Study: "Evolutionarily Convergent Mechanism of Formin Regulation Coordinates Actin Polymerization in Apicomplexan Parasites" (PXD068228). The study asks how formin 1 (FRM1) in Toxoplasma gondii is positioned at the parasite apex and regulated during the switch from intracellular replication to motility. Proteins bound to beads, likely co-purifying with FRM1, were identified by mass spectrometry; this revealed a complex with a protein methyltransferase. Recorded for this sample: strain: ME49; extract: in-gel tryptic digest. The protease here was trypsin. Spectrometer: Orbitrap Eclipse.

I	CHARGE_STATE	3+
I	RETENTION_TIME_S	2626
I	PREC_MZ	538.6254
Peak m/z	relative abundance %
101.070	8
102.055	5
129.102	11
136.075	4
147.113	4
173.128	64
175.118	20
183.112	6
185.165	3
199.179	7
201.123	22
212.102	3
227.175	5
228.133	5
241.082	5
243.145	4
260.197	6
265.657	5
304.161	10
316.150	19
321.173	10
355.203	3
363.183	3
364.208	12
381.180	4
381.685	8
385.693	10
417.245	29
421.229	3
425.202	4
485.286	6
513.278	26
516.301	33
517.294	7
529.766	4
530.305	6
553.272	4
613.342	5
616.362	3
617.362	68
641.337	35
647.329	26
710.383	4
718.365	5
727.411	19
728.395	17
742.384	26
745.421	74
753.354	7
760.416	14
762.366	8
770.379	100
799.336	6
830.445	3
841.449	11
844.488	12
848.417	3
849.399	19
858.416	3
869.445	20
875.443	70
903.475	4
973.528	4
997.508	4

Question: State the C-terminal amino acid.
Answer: That is arginine (R).

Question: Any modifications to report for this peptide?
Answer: No, there is none to report.

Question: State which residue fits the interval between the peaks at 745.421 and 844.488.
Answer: The peaks are 99.067 apart, matching valine (V) with residue mass 99.068.

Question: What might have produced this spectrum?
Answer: LRDGAQEVQTVIER (prob. 99%)

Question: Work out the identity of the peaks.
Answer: y1 +R = 175.12, y2 +E = 304.16, y3 +I = 417.25, y5 +TV = 617.36, y6 +Q = 745.42, y7 +V = 844.49, y8 +E = 973.53, b5 = 513.28, b6 +Q = 641.34, b6(2+) = 321.17, b7 +E = 770.38, b7(2+) = 385.69, b8 +V = 869.45, b9 +Q = 997.51, y6-H2O = 727.41, y6-NH3 = 728.40, y6-H2O(2+) = 364.21, y13-NH3(2+) = 742.38, b7-NH3 = 753.35, a5 = 485.29, a6 = 613.34, a8 = 841.45, VQ internal = 228.13, immonium Q = 101.07, immonium E = 102.06
Looks chimeric with: TVDLMGQGVR, charge 2, m/z 538.28; its peaks: b2 = 201.12, b3 = 316.15, y6 = 647.33, y7 = 760.42, y8 = 875.44